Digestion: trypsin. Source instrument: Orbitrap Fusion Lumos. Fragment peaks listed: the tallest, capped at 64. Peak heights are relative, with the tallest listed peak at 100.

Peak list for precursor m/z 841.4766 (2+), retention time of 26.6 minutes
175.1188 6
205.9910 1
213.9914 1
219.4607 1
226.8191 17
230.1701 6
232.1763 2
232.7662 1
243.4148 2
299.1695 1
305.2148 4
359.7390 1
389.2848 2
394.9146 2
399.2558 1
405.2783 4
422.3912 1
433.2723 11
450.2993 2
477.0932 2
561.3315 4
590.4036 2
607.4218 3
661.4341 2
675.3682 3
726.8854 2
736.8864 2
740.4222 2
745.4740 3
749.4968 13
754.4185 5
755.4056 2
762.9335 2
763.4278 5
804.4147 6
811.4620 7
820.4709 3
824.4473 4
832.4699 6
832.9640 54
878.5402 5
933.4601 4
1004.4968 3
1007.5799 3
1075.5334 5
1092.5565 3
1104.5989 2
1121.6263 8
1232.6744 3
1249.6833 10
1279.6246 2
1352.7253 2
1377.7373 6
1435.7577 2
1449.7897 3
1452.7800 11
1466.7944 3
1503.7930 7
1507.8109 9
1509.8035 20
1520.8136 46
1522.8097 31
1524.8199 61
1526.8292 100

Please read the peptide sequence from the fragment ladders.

Precursor m/z 841.4766, charge 2+, neutral mass 1680.939 Da.

y ladder from the C-terminus, baseline water + proton = 19.018:
y1 175.1188: +156.1010 = R
y2 607.4218: +432.3030 = K(+304.21)
y4 749.4968: +142.0750 = a gap consistent with A + A
y5 878.5402: +129.0434 = E
y6 1007.5799: +129.0397 = E
y7 1121.6263: +114.0464 = N
y8 1249.6833: +128.0570 = Q
Whole peptide (MH+) minus the last y ion: 432.26 = Q with the terminal +304.21

In the b series, reading runs from the N-terminus and begins at a proton (1.007):
b1 433.2723: +432.2650 = Q with the terminal +304.21
b2 561.3315: +128.0592 = Q
b3 675.3682: +114.0367 = N
b4 804.4147: +129.0465 = E
b5 933.4601: +129.0454 = E
b6 1004.4968: +71.0367 = A
b7 1075.5334: +71.0366 = A
Remainder from the last b ion to MH+ minus water: 588.40 = a gap that fits K(+304.21) + R (order open)

Answer: the peptide is [+304.2071]-QQNEEAAK[+304.2071]R, with calculated mass 1680.940 Da.

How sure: firm, 99%
Fragment assignments: 175.1188 is y(1), 305.2148 is whole tag, 405.2783 is a(1), 433.2723 is b(1), 561.3315 is b(2), 607.4218 is y(2), 661.4341 is y(3)-NH3, 675.3682 is b(3), 749.4968 is y(4), 754.4185 is b(8)++, 804.4147 is b(4), 832.4699 is prec-H2O++, 832.9640 is prec-NH3++, 878.5402 is y(5), 933.4601 is b(5), 1004.4968 is b(6), 1007.5799 is y(6), 1075.5334 is b(7), 1104.5989 is y(7)-NH3, 1121.6263 is y(7), 1249.6833 is y(8)